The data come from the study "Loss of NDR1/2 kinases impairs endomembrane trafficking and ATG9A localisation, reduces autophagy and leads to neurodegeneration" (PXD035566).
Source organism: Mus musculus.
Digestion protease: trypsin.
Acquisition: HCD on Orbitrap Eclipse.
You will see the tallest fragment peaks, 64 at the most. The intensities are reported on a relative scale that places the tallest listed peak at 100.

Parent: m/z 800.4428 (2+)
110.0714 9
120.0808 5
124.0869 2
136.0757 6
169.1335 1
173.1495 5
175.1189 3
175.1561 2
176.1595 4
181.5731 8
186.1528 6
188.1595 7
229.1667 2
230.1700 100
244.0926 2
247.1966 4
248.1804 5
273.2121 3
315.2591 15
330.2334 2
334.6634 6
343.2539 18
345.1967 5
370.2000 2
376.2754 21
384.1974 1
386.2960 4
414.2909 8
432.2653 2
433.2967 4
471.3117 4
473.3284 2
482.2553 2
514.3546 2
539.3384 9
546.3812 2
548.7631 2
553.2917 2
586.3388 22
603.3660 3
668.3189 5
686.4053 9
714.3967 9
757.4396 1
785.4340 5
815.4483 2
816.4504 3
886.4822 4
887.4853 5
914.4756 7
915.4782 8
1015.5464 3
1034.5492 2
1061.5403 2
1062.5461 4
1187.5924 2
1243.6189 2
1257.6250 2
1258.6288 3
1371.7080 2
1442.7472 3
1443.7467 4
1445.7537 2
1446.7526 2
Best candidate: (tmt)-LAGDQAEFYK(tmt) (99%)
Chemical formula: C68[13C]8H116N14[15N]2O21
Calculated mass: 1598.8710 Da
Mass error: +0.0 ppm
Share of listed intensity explained: 67%
Bond coverage: 9 of 9
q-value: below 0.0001
From protein: Mitochondrial inner membrane protein OXA1L (Oxa1l, Q8BGA9)
Residues: 183-192
Taxon: Mus musculus
Observed mass: 1598.871 Da
Residues whose order the peaks leave open: none
Explained peaks:
  120.0808 imm F
  136.0757 imm Y
  230.1700 cleaved tag
  244.0926 internal AGD
  315.2591 a1+
  343.2539 b1+
  376.2754 y1+
  386.2960 a2+
  414.2909 b2+
  471.3117 b3+
  539.3384 y2+
  586.3388 b4+
  686.4053 y3+
  714.3967 b5+
  757.4396 a6+
  785.4340 b6+
  815.4483 y4+
  886.4822 y5+
  887.4853 y5+ M+1
  914.4756 b7+
  915.4782 b7+ M+1
  1061.5403 b8+
  1257.6250 y9+